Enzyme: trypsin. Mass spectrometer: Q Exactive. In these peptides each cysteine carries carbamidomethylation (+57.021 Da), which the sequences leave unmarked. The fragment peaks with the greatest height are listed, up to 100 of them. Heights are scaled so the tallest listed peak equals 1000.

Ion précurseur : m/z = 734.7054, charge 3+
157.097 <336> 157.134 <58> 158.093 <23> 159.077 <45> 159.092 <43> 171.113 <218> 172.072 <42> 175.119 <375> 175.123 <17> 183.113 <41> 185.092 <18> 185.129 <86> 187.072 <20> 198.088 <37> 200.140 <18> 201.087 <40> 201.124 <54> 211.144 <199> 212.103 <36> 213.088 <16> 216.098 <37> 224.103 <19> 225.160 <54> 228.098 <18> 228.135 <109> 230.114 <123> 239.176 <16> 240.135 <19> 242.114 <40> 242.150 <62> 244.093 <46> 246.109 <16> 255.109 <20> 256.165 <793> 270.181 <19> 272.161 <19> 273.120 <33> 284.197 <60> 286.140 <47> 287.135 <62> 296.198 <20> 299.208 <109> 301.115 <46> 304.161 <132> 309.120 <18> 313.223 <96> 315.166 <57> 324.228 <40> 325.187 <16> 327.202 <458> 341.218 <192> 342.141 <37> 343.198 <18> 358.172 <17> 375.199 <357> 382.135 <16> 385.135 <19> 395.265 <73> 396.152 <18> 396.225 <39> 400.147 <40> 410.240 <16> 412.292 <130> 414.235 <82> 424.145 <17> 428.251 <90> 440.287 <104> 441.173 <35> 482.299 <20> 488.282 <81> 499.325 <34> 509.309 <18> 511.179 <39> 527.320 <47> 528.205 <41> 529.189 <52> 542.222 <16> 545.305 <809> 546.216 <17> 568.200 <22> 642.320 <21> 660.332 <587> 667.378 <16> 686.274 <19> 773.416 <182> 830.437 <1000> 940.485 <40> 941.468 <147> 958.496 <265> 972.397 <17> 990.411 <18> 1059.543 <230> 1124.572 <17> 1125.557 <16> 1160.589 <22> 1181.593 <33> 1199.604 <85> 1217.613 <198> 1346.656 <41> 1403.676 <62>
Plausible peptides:
* GVVSLAGTNGEGTTQGLDGLAER | probable, 90%
* GVVSALGTNGEGTTQGLDGLAER | outside chance, 10%
Two adjacent residues could be the other way round.
Molecular formula: C90H152N28O36; Error: +0.9 ppm; Explained intensity: 73%; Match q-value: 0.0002; Precursor neutral mass: 2201.094 Da; Residues the ladder does not order: G1-V2, L5-A6, G7-N9
Fragment ions (first sequence): 157.097: b2, 157.134: int LA-CO, 158.093: y1-NH3, 159.077: int GT, 171.113: int GL, 172.072: int NG, 175.119: y1, 183.113: int SL-H2O, 185.129: int LA, 187.072: int GE, 198.088: int TN-H2O, 201.087: int AE, 201.124: int SL, 212.103: int TQ-H2O, 216.098: int TN, 230.114: int TQ, 242.150: int LAG, 244.093: int GEG, 255.109: int GTN-H2O, 256.165: b3, 272.161: int SLA, 273.120: int GTN, 286.140: int GLD, 287.135: y2-NH3, 301.115: int NGE, 304.161: y2, 325.187: b4-H2O, 343.198: b4, 358.172: y3-NH3, 375.199: y3, 488.282: y4, 499.325: a6, 509.309: b6-H2O, 527.320: b6, 545.305: y5, 642.320: y6-H2O, 660.332: y6, 667.378: b8-H2O, 773.416: y7, 830.437: y8, 940.485: y9-H2O, 941.468: y9-NH3, 958.496: y9, 1059.543: y10, 1125.557: b13-H2O, 1160.589: y11, 1199.604: y12-H2O, 1217.613: y12, 1346.656: y13, 1403.676: y14